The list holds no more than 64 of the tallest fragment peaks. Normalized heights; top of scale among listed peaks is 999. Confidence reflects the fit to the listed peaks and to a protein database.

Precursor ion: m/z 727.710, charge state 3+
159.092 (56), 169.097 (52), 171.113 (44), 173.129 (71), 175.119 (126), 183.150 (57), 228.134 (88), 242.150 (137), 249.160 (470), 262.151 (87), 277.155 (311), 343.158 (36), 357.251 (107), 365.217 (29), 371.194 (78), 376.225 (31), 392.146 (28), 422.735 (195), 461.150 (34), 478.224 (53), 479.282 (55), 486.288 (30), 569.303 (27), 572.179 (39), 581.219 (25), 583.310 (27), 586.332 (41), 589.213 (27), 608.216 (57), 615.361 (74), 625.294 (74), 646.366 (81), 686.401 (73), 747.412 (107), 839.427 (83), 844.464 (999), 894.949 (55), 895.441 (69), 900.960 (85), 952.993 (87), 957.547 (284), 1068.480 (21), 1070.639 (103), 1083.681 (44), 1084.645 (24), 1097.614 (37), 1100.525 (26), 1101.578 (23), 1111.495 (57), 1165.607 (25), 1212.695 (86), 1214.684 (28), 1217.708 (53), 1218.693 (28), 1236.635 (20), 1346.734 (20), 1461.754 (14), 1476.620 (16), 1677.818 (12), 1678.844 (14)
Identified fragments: 175.119 (y1 +R), 646.366 (y6), 747.412 (y7 +T), 844.464 (y8 +P), 422.735 (y8++), 957.547 (y9 +L), 479.282 (y9++), 1070.639 (y10 +I), 1217.708 (y11 +F), 1346.734 (y12 +E), 1461.754 (y13 +D), 1677.818 (y15 +DT), 839.427 (y15++), 952.993 (y17++ +VQ), 277.155 (b2 +YL), 376.225 (b3 +V), 1111.495 (b9), 894.949 (y16-NH3++), 249.160 (a2), 228.134 (internal-VQ), 392.146 (internal-DEF), 461.150 (internal-DTDE), 569.303 (internal-PTGANK)
Interpretation: YLVQDTDEFILPTGANKTR, probability 99%
Modifications: none
Matched intensity: 65%
Backbone bonds with an ion: 12 of 18
Protein: Mitochondrial import inner membrane translocase subunit Tim23 (Timm23, Q9WTQ8)
Residues: 52-70
Precursor neutral mass: 2180.108 Da

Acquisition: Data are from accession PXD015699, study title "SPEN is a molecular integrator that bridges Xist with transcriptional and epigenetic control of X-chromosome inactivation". Taxon: Mus musculus. Sample conditions: material: nuclear extract; extract: GFP-trap immunoprecipitate. Enzyme used for proteolysis: trypsin. Fragment spectra were generated by HCD and measured on Q Exactive HF-X.